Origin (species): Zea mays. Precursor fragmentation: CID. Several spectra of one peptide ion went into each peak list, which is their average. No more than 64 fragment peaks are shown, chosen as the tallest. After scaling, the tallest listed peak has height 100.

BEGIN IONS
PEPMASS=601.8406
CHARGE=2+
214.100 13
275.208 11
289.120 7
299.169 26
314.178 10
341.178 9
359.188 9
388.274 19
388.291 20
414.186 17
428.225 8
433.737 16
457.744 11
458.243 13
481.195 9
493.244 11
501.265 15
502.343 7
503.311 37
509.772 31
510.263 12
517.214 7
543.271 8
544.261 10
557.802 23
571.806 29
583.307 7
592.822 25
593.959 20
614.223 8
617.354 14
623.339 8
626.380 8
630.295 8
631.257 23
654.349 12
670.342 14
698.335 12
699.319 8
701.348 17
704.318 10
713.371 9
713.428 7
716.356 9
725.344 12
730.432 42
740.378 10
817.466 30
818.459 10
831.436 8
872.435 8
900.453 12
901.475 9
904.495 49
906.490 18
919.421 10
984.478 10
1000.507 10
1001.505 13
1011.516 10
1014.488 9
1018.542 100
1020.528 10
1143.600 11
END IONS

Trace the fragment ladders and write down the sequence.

Precursor m/z 601.8406, charge 2+, neutral mass 1201.667 Da.

y ladder, starting at 19.018 for water plus a proton, read from the C-terminus:
y2 275.208: +256.190 = tentatively K + K
y3 388.291: +113.083 = L/I
y4 503.311: +115.020 = D
y5 617.354: +114.043 = N
y6 730.432: +113.078 = L/I
y7 817.466: +87.034 = S
y8 904.495: +87.029 = S
y9 1018.542: +114.047 = N
End of the y ladder to MH+: 184.13 = a mass that would fit A + L/I

That gives [184.13 Da]NSSLNDL[256.190 Da]; these steps do not settle the rest. L stands for leucine or isoleucine, which have the same mass.

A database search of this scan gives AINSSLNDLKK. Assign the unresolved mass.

184.13 = AI (calculated 184.121)
256.190 = KK (calculated 256.190)
Total: 1201.667 Da calculated, 1201.667 Da from the precursor.

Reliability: 99%
Fragment matches:
y2	275.208
b3	299.169
y3	388.291
y9-NH3++	501.265
y4	503.311
y9++	509.772
y10-NH3++	557.802
p-H2O++	592.822
y5	617.354
y6	730.432
y7	817.466
y7 M+1	818.459
y8	904.495
y9-NH3	1001.505
y9	1018.542